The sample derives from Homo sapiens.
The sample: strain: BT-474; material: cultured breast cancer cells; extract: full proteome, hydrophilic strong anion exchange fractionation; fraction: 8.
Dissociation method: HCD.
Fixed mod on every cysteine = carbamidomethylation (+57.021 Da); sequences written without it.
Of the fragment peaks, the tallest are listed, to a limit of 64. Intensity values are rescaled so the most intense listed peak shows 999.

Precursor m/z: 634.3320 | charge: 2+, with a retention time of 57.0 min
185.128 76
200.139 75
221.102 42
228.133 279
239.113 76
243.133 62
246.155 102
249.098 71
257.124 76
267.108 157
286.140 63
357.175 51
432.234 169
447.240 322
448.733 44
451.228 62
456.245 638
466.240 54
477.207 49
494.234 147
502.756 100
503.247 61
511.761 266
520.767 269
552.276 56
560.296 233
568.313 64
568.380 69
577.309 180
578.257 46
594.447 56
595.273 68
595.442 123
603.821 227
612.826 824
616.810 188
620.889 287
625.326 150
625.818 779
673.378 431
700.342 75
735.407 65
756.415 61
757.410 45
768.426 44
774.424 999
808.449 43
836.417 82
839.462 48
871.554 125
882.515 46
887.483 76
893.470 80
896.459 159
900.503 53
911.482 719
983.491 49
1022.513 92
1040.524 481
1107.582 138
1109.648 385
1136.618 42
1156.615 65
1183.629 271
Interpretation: [Carbamyl]-AIEHTLQWAR (prob. 70%) or [Carbamyl]-AIEHTIQWAR (prob. 30%)
Mass alone cannot separate the I and L versions.
Neutral mass: 1266.649 Da
Matched peaks (top candidate):
185.128 76 unassigned
200.139 75 a(2)+
221.102 42 int HT-H2O
228.133 279 b(2)+
239.113 76 int HT
243.133 62 int IE
246.155 102 y(2)+
249.098 71 int EH-H2O
257.124 76 unassigned
267.108 157 int EH
286.140 63 unassigned
357.175 51 b(3)+
432.234 169 y(3)+
447.240 322 y(7)-H2O++
448.733 44 unassigned
451.228 62 unassigned
456.245 638 y(7)++
466.240 54 a(4)+
477.207 49 unassigned
494.234 147 b(4)+
502.756 100 b(8)-H2O++
503.247 61 b(8)-NH3++
511.761 266 b(8)++
520.767 269 y(8)++
552.276 56 unassigned
560.296 233 y(4)+
568.313 64 unassigned
568.380 69 unassigned
577.309 180 y(9)++
578.257 46 unassigned
594.447 56 unassigned
595.273 68 b(5)+
595.442 123 unassigned
603.821 227 unassigned
612.826 824 unassigned
616.810 188 unassigned
620.889 287 unassigned
625.326 150 precursor-H2O++
625.818 779 precursor-NH3++
673.378 431 y(5)+
700.342 75 unassigned
735.407 65 unassigned
756.415 61 y(6)-H2O+
757.410 45 y(6)-NH3+
768.426 44 unassigned
774.424 999 y(6)+
808.449 43 unassigned
836.417 82 b(7)+
839.462 48 unassigned
871.554 125 unassigned
882.515 46 unassigned
887.483 76 unassigned
893.470 80 y(7)-H2O+
896.459 159 unassigned
900.503 53 unassigned
911.482 719 y(7)+
983.491 49 unassigned
1022.513 92 b(8)+
1040.524 481 y(8)+
1107.582 138 unassigned
1109.648 385 unassigned
1136.618 42 unassigned
1156.615 65 unassigned
1183.629 271 unassigned